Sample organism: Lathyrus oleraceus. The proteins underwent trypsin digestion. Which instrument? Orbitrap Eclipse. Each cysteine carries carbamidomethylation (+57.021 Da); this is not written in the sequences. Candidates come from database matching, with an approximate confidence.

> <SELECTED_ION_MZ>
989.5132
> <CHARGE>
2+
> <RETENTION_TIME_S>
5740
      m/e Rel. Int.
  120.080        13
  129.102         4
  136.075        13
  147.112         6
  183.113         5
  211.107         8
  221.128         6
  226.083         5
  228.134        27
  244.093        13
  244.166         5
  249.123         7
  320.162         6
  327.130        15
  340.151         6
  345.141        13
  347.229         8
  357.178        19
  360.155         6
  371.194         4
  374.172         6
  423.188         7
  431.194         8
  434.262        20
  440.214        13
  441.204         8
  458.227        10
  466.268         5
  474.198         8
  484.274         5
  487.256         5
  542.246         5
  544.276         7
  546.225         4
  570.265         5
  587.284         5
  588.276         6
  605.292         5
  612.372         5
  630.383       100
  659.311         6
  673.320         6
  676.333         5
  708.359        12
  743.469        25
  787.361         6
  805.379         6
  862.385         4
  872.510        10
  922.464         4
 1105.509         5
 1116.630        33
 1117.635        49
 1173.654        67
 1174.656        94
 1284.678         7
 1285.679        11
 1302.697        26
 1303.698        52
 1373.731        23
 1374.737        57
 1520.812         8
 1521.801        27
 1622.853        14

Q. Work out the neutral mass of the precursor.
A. First m/z − 1.00728, then × 2: 1977.012 Da.

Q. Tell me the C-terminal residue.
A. Lysine (K).

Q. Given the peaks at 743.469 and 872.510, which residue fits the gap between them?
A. Gap of 129.041 observed, consistent with residue mass 129.043 for glutamate (E).

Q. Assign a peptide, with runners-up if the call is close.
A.
* LNETFAEGPFELPVSSIK: firm, 99%

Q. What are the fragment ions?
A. 147.112 y(1)+ +K | 347.229 y(3)+ +SI | 434.262 y(4)+ +S | 630.383 y(6)+ +PV | 743.469 y(7)+ +L | 872.510 y(8)+ +E | 1116.630 y(10)+ +PF | 1173.654 y(11)+ +G | 1302.697 y(12)+ +E | 1373.731 y(13)+ +A | 1520.812 y(14)+ +F | 228.134 b(2)+ +LN | 357.178 b(3)+ +E | 458.227 b(4)+ +T | 605.292 b(5)+ +F | 676.333 b(6)+ +A | 805.379 b(7)+ +E | 862.385 b(8)+ +G | 129.102 y(1)-H2O+ | 612.372 y(6)-H2O+ | 1284.678 y(12)-H2O+ | 1285.679 y(12)-NH3+ | 211.107 b(2)-NH3+ | 340.151 b(3)-NH3+ | 440.214 b(4)-H2O+ | 441.204 b(4)-NH3+ | 587.284 b(5)-H2O+ | 588.276 b(5)-NH3+ | 659.311 b(6)-NH3+ | 787.361 b(7)-H2O+ | 221.128 int TF-CO | 226.083 int NE-H2O | 244.093 int NE | 249.123 int TF | 320.162 int TFA | 327.130 int NET-H2O | 345.141 int NET | 371.194 int PVSS | 374.172 int PFE | 431.194 int EGPF | 484.274 int PVSSI | 487.256 int PFEL | 120.080 imm. F | 1174.656 y(11)+ isotope

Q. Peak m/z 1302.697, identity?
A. m/z 1302.697 is identified as y(12)+, representing the last 12 residues (EGPFELPVSSIK), charge 1+.